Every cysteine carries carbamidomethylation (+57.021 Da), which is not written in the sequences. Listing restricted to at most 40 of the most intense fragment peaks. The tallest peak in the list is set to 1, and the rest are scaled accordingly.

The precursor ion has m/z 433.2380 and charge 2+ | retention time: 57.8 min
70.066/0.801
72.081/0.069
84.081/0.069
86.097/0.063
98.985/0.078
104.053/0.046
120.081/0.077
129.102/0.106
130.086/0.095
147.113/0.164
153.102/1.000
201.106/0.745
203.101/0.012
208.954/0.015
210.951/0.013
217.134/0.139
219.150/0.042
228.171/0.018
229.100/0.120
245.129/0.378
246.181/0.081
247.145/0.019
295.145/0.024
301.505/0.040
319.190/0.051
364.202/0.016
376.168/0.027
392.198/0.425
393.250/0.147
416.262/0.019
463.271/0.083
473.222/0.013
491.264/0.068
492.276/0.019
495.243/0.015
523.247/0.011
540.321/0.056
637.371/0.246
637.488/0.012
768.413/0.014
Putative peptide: PMPFFVK
Estimated confidence: very high
Modifications: none; Formula: C44H64N8O8S; Calculated monoisotopic mass: 864.4568 Da; Mass error: +5.4 ppm; Explained intensity: 74%; Cleavages seen: 6 of 6; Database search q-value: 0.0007; Protein: Dihydrolipoamide acetyltransferase component of pyruvate dehydrogenase complex (sucB, A0ABY6I6W8); Taxon: Streptomyces peucetius; Observed mass: 864.461 Da; Stretches of unproven order: none
Peaks accounted for: 70.07: immonium P, 72.08: immonium V, 84.08: immonium K-NH3, 104.05: immonium M, 120.08: immonium F, 129.10: y1-H2O, 130.09: y1-NH3, 147.11: y1, 201.11: a2, 217.13: internal PF-CO, 219.15: internal FV-CO, 228.17: y2-H2O, 229.10: b2, 245.13: internal PF, 246.18: y2, 247.15: internal FV, 295.15: internal FF, 319.19: y5^2+, 376.17: internal MPF, 392.20: internal PFF, 393.25: y3, 473.22: b4, 491.26: internal PFFV, 540.32: y4, 637.37: y5, 768.41: y6

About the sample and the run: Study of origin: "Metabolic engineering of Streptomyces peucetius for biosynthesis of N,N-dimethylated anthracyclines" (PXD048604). Sampled organism(s): Streptomyces peucetius subsp. caesius. Digestion was done with trypsin. The spectra come from Q Exactive HF, and fragmentation was by HCD.